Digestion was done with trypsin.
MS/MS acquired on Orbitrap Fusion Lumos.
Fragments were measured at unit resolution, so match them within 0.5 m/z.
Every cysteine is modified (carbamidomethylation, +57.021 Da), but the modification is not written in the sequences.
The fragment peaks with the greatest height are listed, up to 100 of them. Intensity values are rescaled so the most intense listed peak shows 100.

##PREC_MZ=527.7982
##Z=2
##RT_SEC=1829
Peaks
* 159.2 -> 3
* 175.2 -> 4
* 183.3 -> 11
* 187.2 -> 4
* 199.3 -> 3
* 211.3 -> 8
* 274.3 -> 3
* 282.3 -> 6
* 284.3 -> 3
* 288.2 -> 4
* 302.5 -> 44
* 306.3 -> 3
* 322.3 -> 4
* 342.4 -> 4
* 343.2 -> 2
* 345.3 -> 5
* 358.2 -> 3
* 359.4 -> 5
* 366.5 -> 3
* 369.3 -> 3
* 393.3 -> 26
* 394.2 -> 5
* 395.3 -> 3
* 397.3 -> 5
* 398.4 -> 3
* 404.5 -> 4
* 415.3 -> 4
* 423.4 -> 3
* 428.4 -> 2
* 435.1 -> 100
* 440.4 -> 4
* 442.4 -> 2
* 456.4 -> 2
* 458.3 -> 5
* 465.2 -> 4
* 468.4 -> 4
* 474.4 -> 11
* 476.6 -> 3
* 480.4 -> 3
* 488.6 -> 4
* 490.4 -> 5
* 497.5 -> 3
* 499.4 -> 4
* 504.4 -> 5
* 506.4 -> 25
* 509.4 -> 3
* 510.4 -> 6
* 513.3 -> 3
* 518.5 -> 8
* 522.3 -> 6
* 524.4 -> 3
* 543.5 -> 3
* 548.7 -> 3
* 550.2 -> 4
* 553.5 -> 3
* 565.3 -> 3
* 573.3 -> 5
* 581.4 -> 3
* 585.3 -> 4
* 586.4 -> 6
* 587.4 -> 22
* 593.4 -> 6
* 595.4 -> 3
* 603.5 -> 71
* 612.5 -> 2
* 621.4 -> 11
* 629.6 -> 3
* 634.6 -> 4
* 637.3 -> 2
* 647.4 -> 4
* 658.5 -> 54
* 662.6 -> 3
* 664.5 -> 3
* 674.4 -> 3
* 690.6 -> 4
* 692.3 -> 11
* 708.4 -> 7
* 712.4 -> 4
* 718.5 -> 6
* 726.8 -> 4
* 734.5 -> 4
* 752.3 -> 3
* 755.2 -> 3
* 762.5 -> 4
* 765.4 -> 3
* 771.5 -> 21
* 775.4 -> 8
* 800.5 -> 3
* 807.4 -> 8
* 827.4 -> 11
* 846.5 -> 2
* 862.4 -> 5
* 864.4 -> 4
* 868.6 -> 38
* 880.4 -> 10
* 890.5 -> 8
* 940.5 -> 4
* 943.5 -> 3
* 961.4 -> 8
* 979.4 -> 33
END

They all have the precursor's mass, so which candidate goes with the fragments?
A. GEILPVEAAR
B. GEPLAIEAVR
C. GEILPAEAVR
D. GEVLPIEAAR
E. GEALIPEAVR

Select B (GEPLAIEAVR).

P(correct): 0.99
Annotation: 159.2 -> a2; 175.2 -> y1; 187.2 -> b2; 274.3 -> y2; 284.3 -> b3; 345.3 -> y3; 369.3 -> a4; 397.3 -> b4; 435.1 -> y8(2+); 468.4 -> b5; 474.4 -> y4; 581.4 -> b6; 587.4 -> y5; 658.5 -> y6; 692.3 -> b7-H2O; 771.5 -> y7; 868.6 -> y8